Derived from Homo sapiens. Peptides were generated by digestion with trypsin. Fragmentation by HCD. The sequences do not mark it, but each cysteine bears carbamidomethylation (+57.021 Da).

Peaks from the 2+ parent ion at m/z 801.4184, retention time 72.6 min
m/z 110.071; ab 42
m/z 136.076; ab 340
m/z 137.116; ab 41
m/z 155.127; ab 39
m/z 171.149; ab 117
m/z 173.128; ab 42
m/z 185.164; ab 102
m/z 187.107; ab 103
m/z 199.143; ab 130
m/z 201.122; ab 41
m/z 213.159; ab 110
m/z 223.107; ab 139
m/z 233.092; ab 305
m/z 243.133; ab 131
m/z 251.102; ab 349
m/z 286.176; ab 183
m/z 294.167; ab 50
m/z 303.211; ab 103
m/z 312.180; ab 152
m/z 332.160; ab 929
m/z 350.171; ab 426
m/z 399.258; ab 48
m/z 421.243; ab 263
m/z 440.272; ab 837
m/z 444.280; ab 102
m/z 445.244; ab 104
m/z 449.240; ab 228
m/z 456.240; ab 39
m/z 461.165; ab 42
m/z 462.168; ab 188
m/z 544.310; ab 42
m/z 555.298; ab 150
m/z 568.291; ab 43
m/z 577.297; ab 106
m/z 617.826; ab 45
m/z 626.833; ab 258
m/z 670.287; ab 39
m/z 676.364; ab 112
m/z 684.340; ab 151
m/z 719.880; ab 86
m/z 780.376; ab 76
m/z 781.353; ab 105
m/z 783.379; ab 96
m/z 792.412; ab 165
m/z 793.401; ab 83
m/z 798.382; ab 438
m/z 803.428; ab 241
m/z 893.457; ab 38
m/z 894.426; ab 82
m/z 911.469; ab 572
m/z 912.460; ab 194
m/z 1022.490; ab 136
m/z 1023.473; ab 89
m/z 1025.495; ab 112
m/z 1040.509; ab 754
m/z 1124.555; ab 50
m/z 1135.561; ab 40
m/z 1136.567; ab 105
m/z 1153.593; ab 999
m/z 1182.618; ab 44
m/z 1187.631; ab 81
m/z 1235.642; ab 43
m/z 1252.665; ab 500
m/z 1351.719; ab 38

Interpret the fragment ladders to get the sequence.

Charge 2+ and m/z 801.4184 put the neutral mass of the precursor at 1600.822 Da.

Reading from the C-terminal end, the y series starts at water plus a proton (19.018):
y2 303.211: +284.193 = a mass that would fit K + R
y3 440.272: +137.061 = H
y4 555.298: +115.026 = D
y5 684.340: +129.042 = E
y6 798.382: +114.042 = N
y7 911.469: +113.087 = L/I
y8 1040.509: +129.040 = E
y9 1153.593: +113.084 = L/I
y10 1252.665: +99.072 = V
y11 1351.719: +99.054 = V
Difference between MH+ and the last y ion: 250.11 = a mass that would fit S + Y

The b-ion series, read from the N-terminus, with a start of 1.007 (one proton):
b2 251.102: +250.095 = a mass that would fit S + Y
b3 350.171: +99.069 = V
b4 449.240: +99.069 = V

From these steps alone: <250.095>VVLELNEDH<284.193>. Mass does not tell L from I, so L stands for either.

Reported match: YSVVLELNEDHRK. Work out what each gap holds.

Gap 250.095 -> YS (250.095)
Gap 284.193 -> RK (284.196)
Peptide mass: 1600.821 Da (calculated).

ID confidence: 99%
Annotated peaks:
m/z 1153.593: y9+
m/z 332.160: b3-H2O+
m/z 440.272: y3+
m/z 1040.509: y8+
m/z 911.469: y7+
m/z 1252.665: y10+
m/z 798.382: y6+
m/z 350.171: b3+
m/z 251.102: b2+
m/z 136.076: immonium Y
m/z 233.092: b2-H2O+
m/z 421.243: a4+
m/z 626.833: y10++
m/z 449.240: b4+
m/z 286.176: int. SVV
m/z 792.412: precursor-H2O++
m/z 684.340: y5+
m/z 555.298: y4+
m/z 223.107: a2+
m/z 1022.490: y8-H2O+
m/z 243.133: int. LE
m/z 199.143: int. VV
m/z 171.149: int. VV-CO
m/z 676.364: y11++
m/z 213.159: int. VL
m/z 577.297: y9++
m/z 781.353: y6-NH3+
m/z 1136.567: y9-NH3+
m/z 187.107: int. SV
m/z 303.211: y2+
m/z 185.164: int. VL-CO
m/z 1023.473: y8-NH3+
m/z 719.880: y12++
m/z 894.426: y7-NH3+
m/z 780.376: y6-H2O+
m/z 294.167: int. HR
m/z 399.258: int. SVVL
m/z 617.826: y10-H2O++
m/z 568.291: y9-H2O++
m/z 1235.642: y10-NH3+
m/z 110.071: immonium H
m/z 544.310: b5-H2O+
m/z 456.240: y7++
m/z 1351.719: y11+
m/z 893.457: y7-H2O+